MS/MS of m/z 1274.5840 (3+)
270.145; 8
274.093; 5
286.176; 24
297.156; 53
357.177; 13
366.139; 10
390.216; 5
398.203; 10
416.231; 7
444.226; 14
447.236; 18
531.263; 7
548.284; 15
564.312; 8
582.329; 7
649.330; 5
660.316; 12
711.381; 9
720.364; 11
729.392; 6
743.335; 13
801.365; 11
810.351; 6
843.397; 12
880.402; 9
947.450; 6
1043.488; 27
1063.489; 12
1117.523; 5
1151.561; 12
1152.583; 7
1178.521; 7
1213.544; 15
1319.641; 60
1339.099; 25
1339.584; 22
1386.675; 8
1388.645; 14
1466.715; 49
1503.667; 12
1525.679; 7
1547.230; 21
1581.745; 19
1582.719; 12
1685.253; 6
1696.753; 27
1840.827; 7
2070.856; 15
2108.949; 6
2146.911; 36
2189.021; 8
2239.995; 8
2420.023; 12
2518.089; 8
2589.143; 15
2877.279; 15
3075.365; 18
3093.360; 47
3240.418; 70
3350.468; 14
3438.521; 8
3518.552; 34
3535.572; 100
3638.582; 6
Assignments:
390.216 y3 +WGK
447.236 y4 +G
548.284 y5 +T
649.330 y6 +T
720.364 y7 +A
880.402 y8 +C(+57.02)
1151.561 y11 +GTL
1319.641 y13 +PA
660.316 y13^2
1466.715 y14 +F
1581.745 y15 +D
1696.753 y16 +D
2146.911 y20
2420.023 y22 +C(+57.02)L
1339.099 y25^2 +SAV
1388.645 y26^2 +V
2877.279 y27 +T
1503.667 y28^2 +E
3093.360 y29 +S
3240.418 y30 +F
286.176 b3 +LAT
582.329 b6 +PAQ
729.392 b7 +F
531.263 y5-NH3
3075.365 y29-H2O
3350.468 y31-H2O
3518.552 y33-H2O
564.312 b6-H2O
711.381 b7-H2O
2108.949 b20-NH3
270.145 internal ATP
297.156 internal PAQ
398.203 internal TPAQ
444.226 internal PAQF
Best match: LATPAQFSETVSAVC(+57.02)LPTVDDDFPAGTLC(+57.02)ATTGWGK with a potassium ion in place of a proton (+37.956 Da) (unlocalised), strong
Source protein: Chymotrypsinogen B (Ctrb1, Q9CR35)
Position in protein: 126-161
Protein's organism: Mus musculus
Measured neutral mass: 3820.730 Da

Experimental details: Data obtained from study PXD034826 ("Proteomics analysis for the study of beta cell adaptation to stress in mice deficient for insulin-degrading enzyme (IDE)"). The analysed material came from Mus musculus. Conditions of this sample: strain: NOD; material: pancreatic islets. The digesting enzyme was trypsin. Spectrometer: timsTOF. Fragment peaks have been charge-reduced to 1+ wherever their charge could be determined.